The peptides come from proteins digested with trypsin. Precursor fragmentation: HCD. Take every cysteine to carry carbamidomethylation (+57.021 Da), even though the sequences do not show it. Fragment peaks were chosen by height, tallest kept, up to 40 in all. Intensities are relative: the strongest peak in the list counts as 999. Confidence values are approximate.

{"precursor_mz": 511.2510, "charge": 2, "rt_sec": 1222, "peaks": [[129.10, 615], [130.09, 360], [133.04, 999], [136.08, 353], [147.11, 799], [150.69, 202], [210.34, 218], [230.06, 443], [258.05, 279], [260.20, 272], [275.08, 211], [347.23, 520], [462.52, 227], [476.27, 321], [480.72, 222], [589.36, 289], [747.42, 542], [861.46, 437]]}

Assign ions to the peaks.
[(147.11, "y1 +K"), (260.20, "y2 +I"), (347.23, "y3 +S"), (476.27, "y4 +E"), (589.36, "y5 +L"), (747.42, "y7 +GT"), (861.46, "y8 +N"), (275.08, "b2 +CN"), (129.10, "y1-H2O"), (130.09, "y1-NH3"), (258.05, "b2-NH3"), (133.04, "a1")]

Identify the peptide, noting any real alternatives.
CNGTLESIK - 0.99

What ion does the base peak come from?
The peak at m/z 133.04 comes from a1, that is, the first residue (C), charge 1+, minus CO.